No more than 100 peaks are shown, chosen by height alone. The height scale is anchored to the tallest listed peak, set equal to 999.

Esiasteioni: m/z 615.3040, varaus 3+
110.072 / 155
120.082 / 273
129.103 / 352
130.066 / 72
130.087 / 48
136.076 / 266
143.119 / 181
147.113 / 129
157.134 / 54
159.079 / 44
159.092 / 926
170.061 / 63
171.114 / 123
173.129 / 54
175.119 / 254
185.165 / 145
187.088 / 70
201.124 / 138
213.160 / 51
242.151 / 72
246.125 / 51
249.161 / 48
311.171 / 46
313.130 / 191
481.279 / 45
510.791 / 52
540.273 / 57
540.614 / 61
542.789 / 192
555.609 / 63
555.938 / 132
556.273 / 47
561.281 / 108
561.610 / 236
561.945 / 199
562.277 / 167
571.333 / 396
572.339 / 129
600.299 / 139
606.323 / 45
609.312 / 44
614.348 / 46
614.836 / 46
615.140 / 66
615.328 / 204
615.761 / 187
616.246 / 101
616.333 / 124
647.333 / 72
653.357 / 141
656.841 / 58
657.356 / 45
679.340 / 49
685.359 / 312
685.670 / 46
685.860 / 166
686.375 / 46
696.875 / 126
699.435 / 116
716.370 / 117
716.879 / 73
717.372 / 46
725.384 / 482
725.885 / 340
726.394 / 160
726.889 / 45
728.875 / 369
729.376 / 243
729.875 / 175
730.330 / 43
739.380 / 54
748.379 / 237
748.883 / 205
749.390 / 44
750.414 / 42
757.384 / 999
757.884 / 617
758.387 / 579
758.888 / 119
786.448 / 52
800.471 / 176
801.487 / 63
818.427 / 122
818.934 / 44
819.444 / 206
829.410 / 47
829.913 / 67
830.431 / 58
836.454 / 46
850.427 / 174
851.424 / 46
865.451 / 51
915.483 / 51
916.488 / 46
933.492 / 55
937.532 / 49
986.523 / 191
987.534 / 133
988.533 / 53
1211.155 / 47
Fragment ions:
* 175.119 = y1+
* 571.333 = y4+
* 699.435 = y5+
* 800.471 = y6+
* 937.532 = y7+
* 542.789 = y8++
* 600.299 = y9++
* 656.841 = y10++
* 685.359 = y11++
* 728.875 = y12++
* 757.384 = y13++
* 850.427 = y14++
* 510.791 = y8-CH4SO++
* 653.357 = y11-CH4SO++
* 696.875 = y12-CH4SO++
* 725.384 = y13-CH4SO++
* 748.379 = y13-H2O++
* 818.427 = y14-CH4SO++
* 313.130 = b3-H2O+
* 143.119 = internal GL-CO
* 171.114 = internal GL
* 110.072 = imm. H
* 159.092 = imm. W
* 572.339 = y4+ 13C
* 685.860 = y11++ 13C
* 725.885 = y13-CH4SO++ 13C
* 729.376 = y12++ 13C
* 729.875 = y12++ 13C2
* 748.883 = y13-H2O++ 13C
* 749.390 = y13-H2O++ 13C2
* 757.884 = y13++ 13C
* 758.387 = y13++ 13C2
* 758.888 = y13++ 13C3
* 818.934 = y14-CH4SO++ 13C
Sequences that fit:
1) GSWGSGLDM[Oxidation]HTKPWIR 99%
Modifications: oxidation on M9
Chemical formula: C82H122N24O23S
Calculated mass: 1842.8835 Da
Backbone bonds with an ion: 12 of 15
Residues the ladder does not order: G1-S2, P13-I15

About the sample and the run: The sample originates from Homo sapiens. Fragmentation method: HCD.